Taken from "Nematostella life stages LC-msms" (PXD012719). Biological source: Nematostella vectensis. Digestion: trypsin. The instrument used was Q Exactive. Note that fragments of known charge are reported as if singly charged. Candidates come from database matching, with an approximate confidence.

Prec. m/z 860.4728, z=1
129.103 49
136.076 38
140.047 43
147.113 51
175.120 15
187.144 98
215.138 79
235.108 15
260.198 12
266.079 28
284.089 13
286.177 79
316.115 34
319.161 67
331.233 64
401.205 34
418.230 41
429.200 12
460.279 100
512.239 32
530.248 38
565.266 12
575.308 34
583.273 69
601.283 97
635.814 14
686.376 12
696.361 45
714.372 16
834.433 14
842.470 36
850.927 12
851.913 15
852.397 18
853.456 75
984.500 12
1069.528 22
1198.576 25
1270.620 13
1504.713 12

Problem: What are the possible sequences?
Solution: ATLDEALK - near certain

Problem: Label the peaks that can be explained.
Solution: 147.113 (y1) | 260.198 (y2) | 331.233 (y3) | 460.279 (y4) | 575.308 (y5) | 286.177 (b3) | 401.205 (b4) | 530.248 (b5) | 601.283 (b6) | 714.372 (b7) | 129.103 (y1-H2O) | 512.239 (b5-H2O) | 583.273 (b6-H2O) | 696.361 (b7-H2O) | 686.376 (a7) | 842.470 (p-H2O) | 187.144 (internal-TL-CO) | 215.138 (internal-TL) | 316.115 (internal-DEA) | 429.200 (internal-LDEA)

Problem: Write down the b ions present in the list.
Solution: b3, b4, b5, b6 and b7.

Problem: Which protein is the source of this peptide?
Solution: Amidohydrolase 3 domain-containing protein (NEMVEDRAFT_v1g202708, A7RVE1), residues 489 to 496 (shared; other genes: 2).

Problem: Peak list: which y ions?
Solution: y1, y2, y3, y4 and y5.

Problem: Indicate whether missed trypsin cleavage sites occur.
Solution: The peptide contains none.